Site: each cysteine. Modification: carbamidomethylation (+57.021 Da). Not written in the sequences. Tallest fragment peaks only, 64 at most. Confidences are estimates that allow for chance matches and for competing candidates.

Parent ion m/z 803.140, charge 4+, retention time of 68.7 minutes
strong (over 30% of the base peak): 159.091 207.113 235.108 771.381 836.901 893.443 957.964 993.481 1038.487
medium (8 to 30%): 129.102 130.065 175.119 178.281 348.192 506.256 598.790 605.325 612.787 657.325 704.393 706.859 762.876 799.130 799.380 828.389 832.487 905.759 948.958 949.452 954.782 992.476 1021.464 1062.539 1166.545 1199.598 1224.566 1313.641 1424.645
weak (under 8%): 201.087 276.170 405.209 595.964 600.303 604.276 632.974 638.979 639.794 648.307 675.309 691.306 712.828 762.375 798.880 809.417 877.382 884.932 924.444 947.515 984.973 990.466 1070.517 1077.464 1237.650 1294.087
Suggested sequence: SFIFKGEDNWAELMEVNHDDKVVTTER 0.99
PTMs: none; Monoisotopic mass: 3208.5135 Da; Share of listed intensity explained: 89%; Bond coverage: 23 of 26; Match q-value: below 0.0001; From protein: Ankyrin repeat domain-containing protein 13A (ANKRD13A, Q8IZ07); Taxon: Homo sapiens; Measured neutral mass: 3208.531 Da
Peak identities:
| m/z | ion |
|---|---|
| 159.091 | Imm-W |
| 175.119 | y(1)+ |
| 201.087 | int AE |
| 207.113 | a(2)+ |
| 235.108 | b(2)+ |
| 276.170 | int FK |
| 348.192 | b(3)+ |
| 405.209 | y(3)+ |
| 506.256 | y(4)+ |
| 595.964 | y(15)+++ |
| 600.303 | y(10)++ |
| 604.276 | b(10)-NH3++ |
| 605.325 | y(5)+ |
| 612.787 | b(10)++ |
| 638.979 | y(16)+++ |
| 639.794 | b(11)-NH3++ |
| 648.307 | b(11)++ |
| 657.325 | y(11)++ |
| 704.393 | y(6)+ |
| 706.859 | y(12)++ |
| 712.828 | b(12)++ |
| 762.375 | y(13)-H2O++ |
| 762.876 | y(13)-H2O++ isotope |
| 771.381 | y(13)++ |
| 798.880 | precursor-NH3++++ |
| 799.130 | precursor-NH3++++ isotope |
| 799.380 | precursor-NH3++++ 2nd isotope |
| 809.417 | b(7)+ |
| 828.389 | y(14)-NH3++ |
| 832.487 | y(7)+ |
| 836.901 | y(14)++ |
| 884.932 | y(15)-NH3++ |
| 893.443 | y(15)++ |
| 905.759 | y(23)+++ |
| 924.444 | b(8)+ |
| 947.515 | y(8)+ |
| 949.452 | y(16)-NH3++ |
| 954.782 | y(24)+++ |
| 957.964 | y(16)++ |
| 984.973 | y(17)-NH3++ |
| 992.476 | y(25)+++ |
| 993.481 | y(17)++ |
| 1021.464 | b(9)-NH3+ |
| 1038.487 | b(9)+ |
| 1062.539 | y(9)+ |
| 1070.517 | precursor+++ |
| 1199.598 | y(10)+ |
| 1224.566 | b(10)+ |
| 1294.087 | y(22)++ |
| 1313.641 | y(11)+ |
| 1424.645 | b(12)+ |

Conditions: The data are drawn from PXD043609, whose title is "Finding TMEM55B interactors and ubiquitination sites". organism=Homo sapiens. Sample details: strain: U2OS; material: cells; genotype: overexpression of TMEM55B-GFP; extract: GFP immunoprecipitation, gel bands. Cleavage enzyme: trypsin. The instrument in this experiment was Orbitrap Fusion Lumos; ions were fragmented by HCD.